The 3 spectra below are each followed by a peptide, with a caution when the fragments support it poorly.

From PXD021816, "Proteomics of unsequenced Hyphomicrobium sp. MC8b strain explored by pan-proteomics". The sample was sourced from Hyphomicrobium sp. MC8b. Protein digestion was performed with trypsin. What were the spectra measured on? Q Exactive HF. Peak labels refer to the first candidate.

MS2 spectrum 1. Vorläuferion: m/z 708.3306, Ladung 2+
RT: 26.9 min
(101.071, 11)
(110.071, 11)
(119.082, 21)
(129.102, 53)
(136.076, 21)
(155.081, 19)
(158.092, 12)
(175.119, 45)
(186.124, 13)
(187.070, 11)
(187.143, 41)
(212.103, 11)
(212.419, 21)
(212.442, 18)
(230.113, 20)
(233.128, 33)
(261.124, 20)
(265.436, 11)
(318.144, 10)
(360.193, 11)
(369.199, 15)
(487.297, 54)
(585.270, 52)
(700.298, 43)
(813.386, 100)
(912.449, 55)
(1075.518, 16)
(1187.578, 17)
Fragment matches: [(110.07, "immonium H"), (136.08, "immonium Y"), (155.08, "GP internal"), (158.09, "y1-NH3"), (175.12, "y1"), (187.07, "b2"), (233.13, "PY-CO internal"), (261.12, "PY internal"), (318.14, "GPY internal"), (360.19, "PYV internal"), (369.20, "y3"), (585.27, "y5"), (700.30, "y6"), (813.39, "y7"), (912.45, "y8"), (1075.52, "y9")]
Interpretation: GEGPYVIDSEGHR [99%]
Formula: C60H90N18O22
Calculated monoisotopic mass: 1414.6477 Da
Explained intensity: 62%
Source protein: Putrescine aminotransferase (SAMN04488557_1909, A0A1I7NF51)
Measured neutral mass: 1414.647 Da
Residues the ladder does not order: G1-E2, G3-P4, S9-E10, G11-H12

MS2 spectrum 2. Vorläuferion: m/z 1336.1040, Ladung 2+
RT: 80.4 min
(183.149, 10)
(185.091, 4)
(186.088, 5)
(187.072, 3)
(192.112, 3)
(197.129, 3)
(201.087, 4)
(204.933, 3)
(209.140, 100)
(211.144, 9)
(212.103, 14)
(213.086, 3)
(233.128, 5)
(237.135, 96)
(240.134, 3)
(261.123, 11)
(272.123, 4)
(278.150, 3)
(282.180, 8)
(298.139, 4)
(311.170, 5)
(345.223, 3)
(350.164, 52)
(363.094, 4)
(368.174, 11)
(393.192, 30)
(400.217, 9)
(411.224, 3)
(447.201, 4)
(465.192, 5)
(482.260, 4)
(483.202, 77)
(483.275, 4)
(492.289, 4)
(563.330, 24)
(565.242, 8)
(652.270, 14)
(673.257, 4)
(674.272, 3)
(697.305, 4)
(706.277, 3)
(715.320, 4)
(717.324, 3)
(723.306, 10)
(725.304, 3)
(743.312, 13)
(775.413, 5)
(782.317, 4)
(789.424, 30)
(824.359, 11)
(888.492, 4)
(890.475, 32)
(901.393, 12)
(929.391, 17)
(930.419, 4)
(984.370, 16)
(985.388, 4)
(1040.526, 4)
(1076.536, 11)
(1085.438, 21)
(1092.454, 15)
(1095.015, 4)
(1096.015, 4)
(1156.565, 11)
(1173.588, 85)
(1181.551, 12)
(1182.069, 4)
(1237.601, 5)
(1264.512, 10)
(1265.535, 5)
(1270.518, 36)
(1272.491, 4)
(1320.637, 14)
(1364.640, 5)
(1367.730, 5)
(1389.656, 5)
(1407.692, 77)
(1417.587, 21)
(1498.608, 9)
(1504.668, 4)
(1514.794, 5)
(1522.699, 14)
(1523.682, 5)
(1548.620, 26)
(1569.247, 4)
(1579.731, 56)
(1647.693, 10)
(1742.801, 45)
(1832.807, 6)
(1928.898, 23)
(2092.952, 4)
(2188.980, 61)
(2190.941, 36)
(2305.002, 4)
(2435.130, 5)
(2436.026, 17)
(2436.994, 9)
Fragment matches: [(185.09, "DP-CO internal"), (187.07, "GE internal"), (201.09, "EA internal"), (209.14, "a2"), (213.09, "DP internal"), (233.13, "PY-CO internal"), (237.14, "b2"), (261.12, "PY internal"), (298.14, "PEA internal"), (345.22, "y3"), (350.16, "b3-H2O"), (368.17, "b3"), (447.20, "PYW internal"), (465.19, "b4-H2O"), (483.20, "b4"), (492.29, "y4"), (563.33, "y5"), (715.32, "a6"), (725.30, "b6-H2O"), (743.31, "b6"), (782.32, "PYWYGD internal"), (789.42, "y7"), (890.48, "y8"), (929.39, "b7"), (1076.54, "y10"), (1092.45, "b8"), (1095.02, "y19^2+"), (1156.57, "y11-NH3"), (1173.59, "y11"), (1264.51, "b10"), (1320.64, "y12"), (1389.66, "y13-H2O"), (1407.69, "y13"), (1498.61, "b12"), (1522.70, "y14"), (1579.73, "y15"), (1742.80, "y16"), (1928.90, "y17"), (2188.98, "y19")]
Interpretation: HVMDPYWYGDSFPGETPEAFGLR [99%]
Formula: C124H167N29O36S
Calculated monoisotopic mass: 2670.1849 Da
Explained intensity: 66%
Source protein: Putrescine aminotransferase (SAMN04488557_1909, A0A1I7NF51)
Measured neutral mass: 2670.193 Da
Residues the ladder does not order: H1-V2, P5-Y6, G14-E15, P17-E18, G21-R23

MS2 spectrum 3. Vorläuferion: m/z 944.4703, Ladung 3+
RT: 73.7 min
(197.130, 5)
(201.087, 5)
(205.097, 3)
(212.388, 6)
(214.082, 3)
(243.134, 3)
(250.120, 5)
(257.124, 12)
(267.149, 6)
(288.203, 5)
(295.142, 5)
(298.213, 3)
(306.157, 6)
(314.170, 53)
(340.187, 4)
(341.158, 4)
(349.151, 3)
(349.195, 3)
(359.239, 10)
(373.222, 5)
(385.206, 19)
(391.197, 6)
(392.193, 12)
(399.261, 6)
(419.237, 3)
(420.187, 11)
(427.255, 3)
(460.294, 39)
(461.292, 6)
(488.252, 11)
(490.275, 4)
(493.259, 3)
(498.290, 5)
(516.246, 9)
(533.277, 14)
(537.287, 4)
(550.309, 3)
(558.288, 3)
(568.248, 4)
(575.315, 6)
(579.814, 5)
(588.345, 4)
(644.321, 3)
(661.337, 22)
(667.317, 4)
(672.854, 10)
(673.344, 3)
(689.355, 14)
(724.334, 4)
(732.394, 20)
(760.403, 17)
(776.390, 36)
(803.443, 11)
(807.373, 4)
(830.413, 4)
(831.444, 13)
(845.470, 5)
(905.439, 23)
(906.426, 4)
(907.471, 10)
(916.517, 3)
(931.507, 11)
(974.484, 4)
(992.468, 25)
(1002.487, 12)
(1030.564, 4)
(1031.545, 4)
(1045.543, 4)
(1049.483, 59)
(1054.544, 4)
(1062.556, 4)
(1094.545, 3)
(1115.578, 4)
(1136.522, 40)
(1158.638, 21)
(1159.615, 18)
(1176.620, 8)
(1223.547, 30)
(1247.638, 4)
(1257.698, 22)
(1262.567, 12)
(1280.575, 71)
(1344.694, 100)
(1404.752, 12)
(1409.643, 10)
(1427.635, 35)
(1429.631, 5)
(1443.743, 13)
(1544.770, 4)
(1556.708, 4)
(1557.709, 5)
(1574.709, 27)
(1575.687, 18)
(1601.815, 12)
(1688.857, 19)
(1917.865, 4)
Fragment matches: [(201.09, "AE internal"), (205.10, "FG internal"), (243.13, "EI internal"), (267.15, "FF-CO internal"), (288.20, "y2"), (295.14, "FF internal"), (306.16, "PAH internal"), (314.17, "b3"), (359.24, "y3"), (385.21, "AEIA internal"), (399.26, "a4"), (419.24, "PAHI internal"), (427.26, "b4"), (460.29, "y4"), (498.29, "b5"), (516.25, "y10-H2O^2+"), (558.29, "y5-NH3"), (575.32, "y5"), (579.81, "b11^2+"), (661.34, "PAHINQ internal"), (689.36, "y6"), (776.39, "y7"), (803.44, "b8"), (905.44, "y8"), (916.52, "b9"), (992.47, "y9"), (1030.56, "b10"), (1049.48, "y10"), (1136.52, "y11"), (1158.64, "b11"), (1223.55, "y12"), (1257.70, "b12"), (1262.57, "y13-H2O"), (1280.58, "y13"), (1404.75, "b13"), (1409.64, "y14-H2O"), (1427.64, "y14"), (1556.71, "y15-H2O"), (1557.71, "y15-H2O 13C"), (1574.71, "y15")]
Interpretation: LAEIAPAHINQVFFGSSGSESNDTAIR [50%]; else LAELAPAHLNQVFFGSSGSESNDTAIR [50%]
Measured neutral mass: 2830.389 Da